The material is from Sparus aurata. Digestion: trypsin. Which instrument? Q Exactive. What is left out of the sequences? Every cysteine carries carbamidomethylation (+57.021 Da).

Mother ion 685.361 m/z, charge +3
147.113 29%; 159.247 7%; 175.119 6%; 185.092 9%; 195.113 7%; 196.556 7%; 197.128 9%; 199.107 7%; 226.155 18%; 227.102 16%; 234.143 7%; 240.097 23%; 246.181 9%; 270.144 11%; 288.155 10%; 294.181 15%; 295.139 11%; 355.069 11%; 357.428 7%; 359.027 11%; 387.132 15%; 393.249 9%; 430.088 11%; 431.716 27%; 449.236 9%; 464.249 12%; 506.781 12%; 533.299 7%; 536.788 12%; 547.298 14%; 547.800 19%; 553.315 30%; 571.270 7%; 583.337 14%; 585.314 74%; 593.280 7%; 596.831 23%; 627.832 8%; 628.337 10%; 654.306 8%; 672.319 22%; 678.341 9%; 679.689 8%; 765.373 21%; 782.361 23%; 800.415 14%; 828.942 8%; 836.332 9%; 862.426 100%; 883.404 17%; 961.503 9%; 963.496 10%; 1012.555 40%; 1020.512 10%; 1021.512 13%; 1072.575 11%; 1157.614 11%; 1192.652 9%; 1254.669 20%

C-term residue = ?
Lysine (K).

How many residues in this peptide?
It has 20 residues.

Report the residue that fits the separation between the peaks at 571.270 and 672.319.
Measured gap 101.049 versus residue mass 101.048: a match to threonine (T).

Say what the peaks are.
862.426 is y9, 147.113 is y1, 431.716 is y9++, 596.831 is b11++, 672.319 is b6, 765.373 is y8, 1254.669 is y13, 547.800 is b10++ 13C, 226.155 is b2, 227.102 is int(PE), 294.181 is int(PPV), 547.298 is b10++, 800.415 is b7, 1157.614 is y12, 628.337 is y13++ 13C, 963.496 is y19++, 961.503 is y10, 393.249 is int(PPVV), 678.341 is y7, 449.236 is y4, 1192.652 is b11, 197.128 is int(PV), 185.092 is int(PS), 654.306 is b6-H2O, 627.832 is y13++, 679.689 is p-NH3+++, 571.270 is b5, 199.107 is int(PE-CO), 195.113 is int(PP), 234.143 is y2

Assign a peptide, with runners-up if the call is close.
KPETDTKPPVVPSASASQSK, 0.99

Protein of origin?
WD repeat domain 5 (WDR5, A0A671V4J5), residues 7 to 26.

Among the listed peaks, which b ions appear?
b2, b5, b6, b7, b10 and b11.